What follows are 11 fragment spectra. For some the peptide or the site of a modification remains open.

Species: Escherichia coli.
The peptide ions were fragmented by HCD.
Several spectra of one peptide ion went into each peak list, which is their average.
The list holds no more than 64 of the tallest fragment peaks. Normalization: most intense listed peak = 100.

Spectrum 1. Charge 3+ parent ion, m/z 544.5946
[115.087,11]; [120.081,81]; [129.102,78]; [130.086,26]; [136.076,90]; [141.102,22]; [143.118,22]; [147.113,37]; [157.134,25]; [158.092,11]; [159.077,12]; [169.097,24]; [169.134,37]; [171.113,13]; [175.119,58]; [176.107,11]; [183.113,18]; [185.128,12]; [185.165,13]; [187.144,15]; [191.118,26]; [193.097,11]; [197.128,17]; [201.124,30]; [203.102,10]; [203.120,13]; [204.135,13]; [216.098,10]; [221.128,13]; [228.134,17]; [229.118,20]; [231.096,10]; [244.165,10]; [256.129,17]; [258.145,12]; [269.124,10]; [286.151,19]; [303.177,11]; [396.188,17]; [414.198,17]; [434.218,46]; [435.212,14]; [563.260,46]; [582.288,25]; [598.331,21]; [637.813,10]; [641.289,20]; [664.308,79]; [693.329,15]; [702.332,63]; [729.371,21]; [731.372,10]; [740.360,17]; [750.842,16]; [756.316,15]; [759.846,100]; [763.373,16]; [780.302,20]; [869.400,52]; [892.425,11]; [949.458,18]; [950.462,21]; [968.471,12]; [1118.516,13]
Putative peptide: IDERPEEVTEMQR
Confidence: 0.99
Elemental formula: C66H110N20O26S | Monoisotopic mass: 1630.7621 Da
What each peak is:
759.846 y12(2+)
664.308 y5
702.332 y11(2+)
175.119 y1
869.400 b7
434.218 y3
563.260 y4
201.124 a2
950.462 b8-18
229.118 b2
286.151 y2-17
740.360 b6
750.842 y12-18(2+)
763.373 y6
693.329 y11-18(2+)
1118.516 y9
968.471 b8
303.177 y2
892.425 y7
158.092 y1-17
231.096 internal TE
637.813 y10(2+)
203.102 internal TE-28

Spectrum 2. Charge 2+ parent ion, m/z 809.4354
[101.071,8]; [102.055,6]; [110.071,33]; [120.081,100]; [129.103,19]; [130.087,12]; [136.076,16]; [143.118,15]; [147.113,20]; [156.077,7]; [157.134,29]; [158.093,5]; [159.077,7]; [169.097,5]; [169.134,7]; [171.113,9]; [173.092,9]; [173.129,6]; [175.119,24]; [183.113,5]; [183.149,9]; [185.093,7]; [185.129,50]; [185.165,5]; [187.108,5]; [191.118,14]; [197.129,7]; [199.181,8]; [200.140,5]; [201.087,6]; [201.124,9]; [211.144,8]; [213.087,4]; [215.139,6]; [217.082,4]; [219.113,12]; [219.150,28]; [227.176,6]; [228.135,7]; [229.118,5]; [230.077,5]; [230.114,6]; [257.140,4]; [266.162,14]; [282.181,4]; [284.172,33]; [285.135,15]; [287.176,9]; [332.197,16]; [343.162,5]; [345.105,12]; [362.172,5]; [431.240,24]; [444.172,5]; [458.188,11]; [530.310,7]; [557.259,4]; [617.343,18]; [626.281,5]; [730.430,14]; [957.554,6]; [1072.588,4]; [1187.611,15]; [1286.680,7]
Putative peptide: IAFVDDNILSVFHK
Confidence: 0.99
Elemental formula: C76H116N18O21 | Monoisotopic mass: 1616.8562 Da
What each peak is:
120.081 F immonium
185.129 b2
110.071 H immonium
284.172 y2
157.134 a2
431.240 y3
147.113 y1
129.103 y1-18
617.343 y5
332.197 b3
285.135 internal FH
266.162 y2-18
730.430 y6
191.118 internal AF-28
345.105 internal DDN
219.113 internal AF
130.087 y1-17
458.188 internal DDNI
201.124 internal LS
199.181 internal IL-28
1286.680 y11
530.310 y4
228.135 internal NI
173.129 internal LS-28
957.554 y8
227.176 internal IL
200.140 internal NI-28
183.113 internal LS-18
362.172 internal FVD
343.162 internal DNI
187.108 internal SV
230.077 internal DN
169.097 internal SV-18
444.172 internal VDDN
1072.588 y9
257.140 internal FH-28

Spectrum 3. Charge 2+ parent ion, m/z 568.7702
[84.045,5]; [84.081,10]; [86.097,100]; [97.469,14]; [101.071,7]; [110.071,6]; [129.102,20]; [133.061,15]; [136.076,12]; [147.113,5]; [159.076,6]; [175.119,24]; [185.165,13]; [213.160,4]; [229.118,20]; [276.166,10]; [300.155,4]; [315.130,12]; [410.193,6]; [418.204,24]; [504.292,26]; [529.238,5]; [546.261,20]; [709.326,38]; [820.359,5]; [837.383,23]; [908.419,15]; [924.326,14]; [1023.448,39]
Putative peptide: IN(deam)AQYQGADR
Confidence: 0.99
Elemental formula: C47H73N15O18 | Monoisotopic mass: 1135.5258 Da
What each peak is:
86.097 L/I immonium
1023.448 y9
709.326 y6
418.204 y4
175.119 y1
837.383 y7
546.261 y5
229.118 b2
908.419 y8
136.076 Y immonium
315.130 internal N(deam)AQ
101.071 Q immonium
84.045 Q-17 immonium
529.238 y5-17
820.359 y7-17
300.155 b3

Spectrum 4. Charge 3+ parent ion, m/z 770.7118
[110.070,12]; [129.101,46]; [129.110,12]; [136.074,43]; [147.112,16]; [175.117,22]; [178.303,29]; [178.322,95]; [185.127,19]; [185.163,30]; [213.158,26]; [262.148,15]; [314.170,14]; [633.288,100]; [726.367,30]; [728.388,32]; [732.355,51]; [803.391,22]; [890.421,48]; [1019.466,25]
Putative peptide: IVTAGADGALTGTYESAVGNAESR
Confidence: 0.90
Elemental formula: C96H156N28O38 | Monoisotopic mass: 2309.1135 Da
What each peak is:
633.288 y6
732.355 y7
890.421 y9
136.074 Y immonium
185.163 a2
213.158 b2
1019.466 y10
803.391 y8
175.117 y1
185.127 internal AL
262.148 y2
129.110 R immonium

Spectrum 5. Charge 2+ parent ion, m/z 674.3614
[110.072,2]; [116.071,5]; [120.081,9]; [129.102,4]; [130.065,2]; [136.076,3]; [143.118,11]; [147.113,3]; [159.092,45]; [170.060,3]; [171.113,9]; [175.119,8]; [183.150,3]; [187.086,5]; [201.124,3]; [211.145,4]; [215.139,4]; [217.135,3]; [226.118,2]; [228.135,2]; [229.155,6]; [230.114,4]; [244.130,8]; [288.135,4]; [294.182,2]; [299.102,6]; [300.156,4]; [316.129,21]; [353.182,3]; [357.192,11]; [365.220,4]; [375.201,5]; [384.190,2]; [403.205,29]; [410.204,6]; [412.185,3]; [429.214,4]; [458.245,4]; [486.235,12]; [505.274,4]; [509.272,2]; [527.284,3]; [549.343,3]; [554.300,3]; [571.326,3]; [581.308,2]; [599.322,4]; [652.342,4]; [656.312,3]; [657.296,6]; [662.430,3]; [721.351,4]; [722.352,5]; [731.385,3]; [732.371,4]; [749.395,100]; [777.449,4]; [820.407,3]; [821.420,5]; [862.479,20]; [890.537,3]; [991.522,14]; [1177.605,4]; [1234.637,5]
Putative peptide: IGGN(deam)DLDIALAFK
Confidence: 0.90
Elemental formula: C61H98N14O20 | Monoisotopic mass: 1346.7082 Da
What each peak is:
143.118 a2
171.113 b2
120.081 F immonium
1234.637 y12
1177.605 y11
129.102 y1-18
365.220 y3
777.449 y7
890.537 y8
147.113 y1
549.343 y5
662.430 y6
294.182 y2
228.135 b3

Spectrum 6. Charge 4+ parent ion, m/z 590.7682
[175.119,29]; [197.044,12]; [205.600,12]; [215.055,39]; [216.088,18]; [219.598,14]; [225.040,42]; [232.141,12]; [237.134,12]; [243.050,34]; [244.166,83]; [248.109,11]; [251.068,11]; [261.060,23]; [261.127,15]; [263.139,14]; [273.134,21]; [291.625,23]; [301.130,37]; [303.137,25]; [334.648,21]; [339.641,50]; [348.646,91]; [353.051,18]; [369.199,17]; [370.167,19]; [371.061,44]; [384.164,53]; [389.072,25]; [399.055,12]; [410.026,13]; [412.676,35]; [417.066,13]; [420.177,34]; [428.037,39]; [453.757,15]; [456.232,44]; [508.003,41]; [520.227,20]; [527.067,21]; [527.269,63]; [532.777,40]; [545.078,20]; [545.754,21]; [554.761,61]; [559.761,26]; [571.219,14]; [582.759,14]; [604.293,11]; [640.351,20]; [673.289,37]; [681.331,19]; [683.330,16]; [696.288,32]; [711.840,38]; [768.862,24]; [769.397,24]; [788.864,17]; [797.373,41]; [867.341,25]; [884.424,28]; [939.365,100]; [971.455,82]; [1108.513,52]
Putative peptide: HYHGSNAGNGGTVHSDEIASHGR
Confidence: 0.99
Elemental formula: C96H142N36O35 | Monoisotopic mass: 2359.0438 Da
What each peak is:
348.646 b6(2+)
971.455 y9
527.269 y5
554.761 y10(2+)
384.164 b7(2+)
1108.513 y10
339.641 b6-18(2+)
456.232 y4
797.373 y16(2+)
711.840 y14(2+)
301.130 b2
412.676 b8(2+)
420.177 b3-18
696.288 b6
175.119 y1
884.424 y8
769.397 y7
768.862 y15(2+)
291.625 b5(2+)
273.134 a2
545.754 y10-18(2+)
640.351 y6
788.864 y16-17(2+)
369.199 y3
683.330 y13(2+)
219.598 b3(2+)
237.134 internal VH
232.141 y2
604.293 y11(2+)
248.109 b4(2+)

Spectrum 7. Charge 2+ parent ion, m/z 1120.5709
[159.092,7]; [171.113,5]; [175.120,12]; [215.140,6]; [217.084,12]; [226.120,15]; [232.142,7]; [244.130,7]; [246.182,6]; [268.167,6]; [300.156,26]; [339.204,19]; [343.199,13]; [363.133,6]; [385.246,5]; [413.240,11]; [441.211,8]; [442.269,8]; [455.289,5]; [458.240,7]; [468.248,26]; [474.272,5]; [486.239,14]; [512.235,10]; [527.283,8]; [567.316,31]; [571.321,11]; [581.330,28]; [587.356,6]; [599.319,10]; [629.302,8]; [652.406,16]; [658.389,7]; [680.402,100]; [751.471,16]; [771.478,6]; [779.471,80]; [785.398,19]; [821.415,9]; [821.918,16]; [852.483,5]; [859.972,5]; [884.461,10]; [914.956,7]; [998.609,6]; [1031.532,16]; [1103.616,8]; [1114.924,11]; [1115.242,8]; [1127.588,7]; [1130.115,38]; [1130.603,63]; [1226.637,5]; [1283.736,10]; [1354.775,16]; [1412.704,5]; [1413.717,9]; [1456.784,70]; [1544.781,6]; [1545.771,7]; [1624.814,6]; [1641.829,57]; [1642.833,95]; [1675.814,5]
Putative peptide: IGELWPGDEIVFVGVTSEHR
Confidence: 0.99
Elemental formula: C102H154N26O31 | Monoisotopic mass: 2239.1273 Da
What each peak is:
1642.833 y15+i
1130.603 y10
1641.829 y15
300.156 b3
785.398 y7
821.918 y15(2+)+i
1031.532 y9
486.239 internal GELW
175.120 y1
413.240 b4
571.321 a5
599.319 b5
512.235 internal PGDEI
884.461 y8
821.415 y15(2+)
629.302 y5
1545.771 y14+i
159.092 W immonium
1624.814 y15-17
1544.781 y14
171.113 b2
385.246 a4

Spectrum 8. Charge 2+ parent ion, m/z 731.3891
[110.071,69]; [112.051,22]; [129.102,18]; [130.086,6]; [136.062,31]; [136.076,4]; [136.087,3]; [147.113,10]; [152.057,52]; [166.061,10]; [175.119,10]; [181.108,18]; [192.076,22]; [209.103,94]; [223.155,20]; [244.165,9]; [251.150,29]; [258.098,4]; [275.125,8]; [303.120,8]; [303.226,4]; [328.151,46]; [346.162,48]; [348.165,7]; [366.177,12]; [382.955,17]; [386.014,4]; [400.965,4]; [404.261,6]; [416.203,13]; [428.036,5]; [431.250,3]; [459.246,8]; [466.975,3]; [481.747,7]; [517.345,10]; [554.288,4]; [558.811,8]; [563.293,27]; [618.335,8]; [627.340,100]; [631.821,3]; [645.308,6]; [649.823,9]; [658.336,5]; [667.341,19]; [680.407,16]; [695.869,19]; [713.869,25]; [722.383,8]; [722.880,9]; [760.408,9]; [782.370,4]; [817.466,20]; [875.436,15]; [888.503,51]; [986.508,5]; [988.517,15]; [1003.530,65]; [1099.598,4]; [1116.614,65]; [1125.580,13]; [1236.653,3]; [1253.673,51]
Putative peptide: no confident match

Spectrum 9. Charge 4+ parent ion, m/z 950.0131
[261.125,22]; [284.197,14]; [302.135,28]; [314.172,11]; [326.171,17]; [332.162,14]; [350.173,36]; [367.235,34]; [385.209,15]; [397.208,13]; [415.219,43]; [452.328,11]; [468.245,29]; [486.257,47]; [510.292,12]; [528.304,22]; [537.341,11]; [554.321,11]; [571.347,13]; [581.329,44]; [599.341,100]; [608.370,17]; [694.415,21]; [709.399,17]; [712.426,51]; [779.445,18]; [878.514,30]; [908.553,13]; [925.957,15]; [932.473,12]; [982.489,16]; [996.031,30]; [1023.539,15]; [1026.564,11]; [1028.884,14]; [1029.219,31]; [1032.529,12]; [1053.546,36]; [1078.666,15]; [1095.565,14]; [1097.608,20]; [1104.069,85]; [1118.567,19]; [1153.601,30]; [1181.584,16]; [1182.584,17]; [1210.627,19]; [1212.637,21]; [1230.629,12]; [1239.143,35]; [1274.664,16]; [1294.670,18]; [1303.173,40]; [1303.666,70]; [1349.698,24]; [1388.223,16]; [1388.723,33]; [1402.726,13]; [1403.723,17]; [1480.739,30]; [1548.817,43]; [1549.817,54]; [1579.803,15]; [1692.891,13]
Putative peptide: ITEALAIPVIGIGAGN(deam)VTDGQILVMHDAFGITGGHIPK
Confidence: 0.99
Elemental formula: C171H278N44O51S | Monoisotopic mass: 3796.0233 Da
What each peak is:
599.341 b6
1104.069 y21(2+)
1303.666 y26(2+)
712.426 b7
581.329 b6-18
415.219 b4
1053.546 y20(2+)
367.235 internal PVIG
1388.723 y28(2+)
1029.219 y31(3+)
1480.739 y14
1153.601 y22(2+)
996.031 y19(2+)
302.135 internal TEA
1349.698 y13
528.304 b5
694.415 b7-18
1212.637 y12
1097.608 y11
326.171 b3-18
709.399 y7
1579.803 y15
385.209 internal EALA
1095.565 y21-17(2+)
284.197 internal IGI
908.553 b9
397.208 b4-18
1692.891 y16
571.347 a6
510.292 b5-18
1230.629 y24-18(2+)
537.341 internal PVIGIG
314.172 internal EAL

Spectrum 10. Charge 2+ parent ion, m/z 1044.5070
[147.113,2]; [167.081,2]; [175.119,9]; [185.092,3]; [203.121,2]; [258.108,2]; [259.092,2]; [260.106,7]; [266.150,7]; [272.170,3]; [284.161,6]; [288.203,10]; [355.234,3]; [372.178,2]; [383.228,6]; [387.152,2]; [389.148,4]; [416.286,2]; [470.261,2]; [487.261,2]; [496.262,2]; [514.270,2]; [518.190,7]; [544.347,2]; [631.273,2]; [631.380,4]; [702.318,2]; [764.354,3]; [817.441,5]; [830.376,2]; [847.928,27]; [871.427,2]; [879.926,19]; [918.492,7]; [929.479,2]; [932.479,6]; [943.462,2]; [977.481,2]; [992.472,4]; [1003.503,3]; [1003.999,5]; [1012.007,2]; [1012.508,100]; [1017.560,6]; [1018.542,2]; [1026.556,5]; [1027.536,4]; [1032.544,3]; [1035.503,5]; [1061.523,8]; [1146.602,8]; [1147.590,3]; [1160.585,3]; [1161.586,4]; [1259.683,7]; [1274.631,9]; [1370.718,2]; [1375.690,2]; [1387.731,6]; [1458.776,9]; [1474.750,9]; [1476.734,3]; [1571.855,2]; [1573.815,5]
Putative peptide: ITDYRDVESLNM(ox)FAELR
Confidence: 0.90
Elemental formula: C90H142N24O31S | Monoisotopic mass: 2086.9994 Da
What each peak is:
1012.508 precursor-64(2+)
847.928 y14-64(2+)
879.926 y14(2+)
288.203 y2
175.119 y1
1035.503 precursor-18(2+)
992.472 b8
1161.586 y10-64
764.354 b6
1032.544 y9-64
1375.690 y12-64

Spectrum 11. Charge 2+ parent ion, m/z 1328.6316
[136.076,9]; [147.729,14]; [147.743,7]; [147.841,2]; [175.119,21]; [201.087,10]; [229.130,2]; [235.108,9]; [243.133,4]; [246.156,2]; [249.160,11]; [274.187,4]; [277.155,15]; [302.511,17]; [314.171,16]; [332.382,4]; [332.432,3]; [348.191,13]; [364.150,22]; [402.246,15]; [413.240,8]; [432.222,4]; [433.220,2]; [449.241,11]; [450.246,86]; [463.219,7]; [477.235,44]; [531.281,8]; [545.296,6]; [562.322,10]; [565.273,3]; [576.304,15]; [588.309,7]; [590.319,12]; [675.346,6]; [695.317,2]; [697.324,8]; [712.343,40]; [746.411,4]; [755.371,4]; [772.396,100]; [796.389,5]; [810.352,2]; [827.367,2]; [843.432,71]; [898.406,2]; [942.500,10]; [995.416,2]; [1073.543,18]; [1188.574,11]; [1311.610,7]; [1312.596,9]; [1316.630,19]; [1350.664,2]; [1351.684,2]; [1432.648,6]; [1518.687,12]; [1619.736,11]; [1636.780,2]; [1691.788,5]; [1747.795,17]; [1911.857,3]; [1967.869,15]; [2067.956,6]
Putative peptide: IYAEIVGYGATSDGADMVAPSGEGAVR
Confidence: 0.99
Elemental formula: C114H178N30O41S | Monoisotopic mass: 2655.2486 Da
What each peak is:
772.396 y8
843.432 y9
477.235 b4
364.150 internal YAE
175.119 y1
1316.630 y14
1073.543 y11
1747.795 y19
314.171 internal AEI
402.246 y4
1967.869 y21
277.155 b2
348.191 b3
1518.687 y16
590.319 b5
249.160 a2
1619.736 y17
1188.574 y12
449.241 a4
201.087 internal AE
942.500 y10
562.322 a5
235.108 internal YA
136.076 Y immonium
413.240 internal AEIV
588.309 y6
675.346 y7
274.187 y2
243.133 internal EI
755.371 y8-17
746.411 b7